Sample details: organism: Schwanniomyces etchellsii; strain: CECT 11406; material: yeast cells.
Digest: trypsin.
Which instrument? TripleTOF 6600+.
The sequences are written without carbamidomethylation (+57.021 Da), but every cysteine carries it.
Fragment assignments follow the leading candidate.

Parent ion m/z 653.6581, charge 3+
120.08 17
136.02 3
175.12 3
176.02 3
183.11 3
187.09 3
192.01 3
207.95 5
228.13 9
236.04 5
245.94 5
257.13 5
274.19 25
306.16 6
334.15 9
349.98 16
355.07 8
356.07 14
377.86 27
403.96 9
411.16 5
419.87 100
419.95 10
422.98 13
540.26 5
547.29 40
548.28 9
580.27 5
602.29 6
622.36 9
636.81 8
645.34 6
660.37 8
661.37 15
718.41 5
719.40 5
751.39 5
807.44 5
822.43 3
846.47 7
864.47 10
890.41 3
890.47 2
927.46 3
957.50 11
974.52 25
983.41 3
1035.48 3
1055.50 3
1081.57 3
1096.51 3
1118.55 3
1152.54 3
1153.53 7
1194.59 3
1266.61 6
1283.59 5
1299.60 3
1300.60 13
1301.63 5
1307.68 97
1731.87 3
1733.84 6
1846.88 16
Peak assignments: 175.12 -> y1 +R; 274.19 -> y2 +V; 547.29 -> y5 +SAD; 660.37 -> y6 +I; 807.44 -> y7 +F; 864.47 -> y8 +G; 1194.59 -> y11 +NDT; 1731.87 -> y16; 228.13 -> b2 +IN; 1152.54 -> b11; 1299.60 -> b12 +F; 120.08 -> F immonium
Best candidate: INEVTHANDTGFISADVR, 90%
Modifications: none
Formula: C83H131N25O30
Monoisotopic mass: 1957.9494 Da
Mass error: +1.6 ppm
Measured neutral mass: 1957.952 Da
Order taken from the database: I1-N2, E3-A7, N8-T10, S14-D16